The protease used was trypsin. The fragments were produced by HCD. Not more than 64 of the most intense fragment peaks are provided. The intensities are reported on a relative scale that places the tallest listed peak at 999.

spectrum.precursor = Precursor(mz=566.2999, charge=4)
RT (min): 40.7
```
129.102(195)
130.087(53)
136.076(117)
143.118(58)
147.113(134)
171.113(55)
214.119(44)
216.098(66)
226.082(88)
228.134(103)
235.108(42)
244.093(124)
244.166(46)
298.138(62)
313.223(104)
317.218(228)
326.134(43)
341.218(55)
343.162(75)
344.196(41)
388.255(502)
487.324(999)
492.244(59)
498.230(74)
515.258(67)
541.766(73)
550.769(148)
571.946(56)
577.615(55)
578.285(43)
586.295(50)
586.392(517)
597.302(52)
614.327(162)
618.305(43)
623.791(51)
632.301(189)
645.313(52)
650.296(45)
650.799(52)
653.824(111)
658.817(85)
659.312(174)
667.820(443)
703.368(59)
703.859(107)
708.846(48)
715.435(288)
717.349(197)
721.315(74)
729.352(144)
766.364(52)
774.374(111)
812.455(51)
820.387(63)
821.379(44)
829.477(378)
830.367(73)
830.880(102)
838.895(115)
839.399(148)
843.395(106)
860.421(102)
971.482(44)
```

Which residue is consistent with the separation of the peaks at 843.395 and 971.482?
Peak-to-peak difference 128.087; matches lysine (K), residue mass 128.095.

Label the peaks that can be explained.
147.11	y1+
317.22	y3+
388.26	y4+
487.32	y5+
244.17	y5++
586.39	y6+
715.44	y7+
829.48	y8+
344.20	b3+
515.26	b5+
614.33	b6+
729.35	b7+
843.40	b8+
971.48	b9+
550.77	b10++
632.30	b11++
667.82	b12++
717.35	b13++
774.37	b14++
838.90	b15++
129.10	y1-H2O+
130.09	y1-NH3+
812.46	y8-NH3+
498.23	b5-NH3+
597.30	b6-NH3+
541.77	b10-H2O++
623.79	b11-NH3++
658.82	b12-H2O++
659.31	b12-NH3++
708.85	b13-NH3++
143.12	int. AV-CO
171.11	int. AV
214.12	int. NV
216.10	int. SQ
226.08	int. NE-H2O
228.13	int. VAG
235.11	int. YA
244.09	int. NE
341.22	int. VAGI
343.16	int. VNE
492.24	int. KEYA
136.08	imm. Y
839.40	b15++ isotope

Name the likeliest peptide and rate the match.
KSQGNVDNKEYAVNEVVAGIK (prob. 99%)

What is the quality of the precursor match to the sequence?
m/z (calc) = 566.2986; error = +2.3 ppm.

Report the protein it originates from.
Mortality factor 4-like protein 2 (MORF4L2, Q15014), residues 167 to 187.

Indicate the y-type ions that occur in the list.
y1, y3, y4, y5, y6, y7 and y8.

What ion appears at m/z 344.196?
m/z: 344.196 | Ion: b3+ | Description: the first 3 residues (KSQ), charge 1+